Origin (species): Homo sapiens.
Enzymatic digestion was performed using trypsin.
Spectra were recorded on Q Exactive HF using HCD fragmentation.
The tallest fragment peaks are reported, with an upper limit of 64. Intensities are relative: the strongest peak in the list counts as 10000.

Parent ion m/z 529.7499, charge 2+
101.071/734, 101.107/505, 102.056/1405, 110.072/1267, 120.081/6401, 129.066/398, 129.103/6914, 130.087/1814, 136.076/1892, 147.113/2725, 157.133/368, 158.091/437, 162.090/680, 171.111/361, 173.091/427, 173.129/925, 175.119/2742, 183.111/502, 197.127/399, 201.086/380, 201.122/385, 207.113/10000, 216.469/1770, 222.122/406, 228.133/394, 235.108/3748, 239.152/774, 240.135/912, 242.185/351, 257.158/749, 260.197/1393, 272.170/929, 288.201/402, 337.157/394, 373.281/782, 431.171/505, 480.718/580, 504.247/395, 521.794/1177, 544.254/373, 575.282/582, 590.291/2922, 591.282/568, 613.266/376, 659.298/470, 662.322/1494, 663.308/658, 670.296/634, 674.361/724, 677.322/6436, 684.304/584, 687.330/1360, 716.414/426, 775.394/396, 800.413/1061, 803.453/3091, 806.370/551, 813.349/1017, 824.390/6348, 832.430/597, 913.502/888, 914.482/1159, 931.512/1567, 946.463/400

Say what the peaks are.
ion	m/z
y1+	175.119
y5+	590.291
y6+	677.322
y7+	824.390
b2+	235.108
y1-NH3+	158.091
a2+	207.113
imm(Q)	101.071
imm(E)	102.056
imm(F)	120.081

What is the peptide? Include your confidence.
SFFSGTQER
How sure: 0.99
Likely co-fragmented peptide: KQSVEDILK [z=2] - y1+ 147.113, y2+ 260.197, y3+ 373.281, b6+ 687.330, b7+ 800.413, y7+ 803.453, b8+ 913.502, y8+ 931.512